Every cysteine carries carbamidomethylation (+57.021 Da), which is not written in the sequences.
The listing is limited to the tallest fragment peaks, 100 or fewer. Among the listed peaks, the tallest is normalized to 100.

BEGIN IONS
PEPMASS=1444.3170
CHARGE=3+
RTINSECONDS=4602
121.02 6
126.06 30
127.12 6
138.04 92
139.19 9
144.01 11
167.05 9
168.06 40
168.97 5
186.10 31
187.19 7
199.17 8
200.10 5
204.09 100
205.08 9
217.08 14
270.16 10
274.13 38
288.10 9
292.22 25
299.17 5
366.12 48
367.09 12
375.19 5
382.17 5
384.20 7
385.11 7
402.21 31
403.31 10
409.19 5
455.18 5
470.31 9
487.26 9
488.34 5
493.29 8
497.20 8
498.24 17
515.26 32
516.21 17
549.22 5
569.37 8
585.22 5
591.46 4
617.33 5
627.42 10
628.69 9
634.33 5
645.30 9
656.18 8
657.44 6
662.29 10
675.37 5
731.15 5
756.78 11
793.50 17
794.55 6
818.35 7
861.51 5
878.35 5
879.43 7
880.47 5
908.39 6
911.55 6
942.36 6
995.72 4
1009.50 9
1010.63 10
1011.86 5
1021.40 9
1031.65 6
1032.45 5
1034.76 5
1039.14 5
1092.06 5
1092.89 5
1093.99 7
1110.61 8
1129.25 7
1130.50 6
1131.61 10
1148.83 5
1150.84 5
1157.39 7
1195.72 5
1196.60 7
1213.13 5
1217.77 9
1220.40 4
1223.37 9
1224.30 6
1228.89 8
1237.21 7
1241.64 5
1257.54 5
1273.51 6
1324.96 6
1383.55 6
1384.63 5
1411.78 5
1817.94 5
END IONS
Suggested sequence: DTANLFPQTSLTLHMWPDTEGTFN(deam)VECLTTDHYTGGMK via the M+1 peak
Estimated probability: 60%
Alternative assignments: DTANLFPQ(deam)TSLTLHMWPDTEGTFNVECLTTDHYTGGMK via the M+1 peak (prob. 20%); DTANLFPQ(deam)TSLTLHMWPDTEGTFN(deam)VECLTTDHYTGGMK (prob. 10%)
Deamidation and a 13C precursor both add about 1 Da.
Taxon: Homo sapiens; Precursor neutral mass: 4329.929 Da (M+1 peak)
Peak identities, taking the likeliest candidate:
- y3^2+, 168.06
- b2-H2O, 199.17
- b2, 217.08
- b3-H2O, 270.16
- b3, 288.10
- y4-NH3, 375.19
- b4-H2O, 384.20
- b4-NH3, 385.11
- b4, 402.21
- b4 isotope, 403.31
- a5, 487.26
- y5, 493.29
- b5-H2O, 497.20
- b5-NH3, 498.24
- b5, 515.26
- a6, 634.33
- b6-NH3 or b12^2+, 645.30
- y6, 656.18
- b6, 662.29
- y13^2+, 756.78
- y7, 793.50
- y7 isotope, 794.55
- y8, 908.39
- y9, 1009.50
- y10, 1110.61
- y20^2+, 1131.61
- y12, 1383.55

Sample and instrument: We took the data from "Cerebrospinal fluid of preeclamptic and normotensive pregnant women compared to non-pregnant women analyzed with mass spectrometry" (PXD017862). Sample organism: Homo sapiens. The study asks whether pregnancy-related proteins in cerebrospinal fluid are associated with preeclampsia. CSF collected at spinal anesthesia from preeclamptic women, normotensive pregnant women and non-pregnant women was compared by label-free proteomics. Protein digestion was performed with trypsin. Acquired on Orbitrap Fusion Lumos with HCD. Fragments were measured at unit resolution, so match them within 0.5 m/z.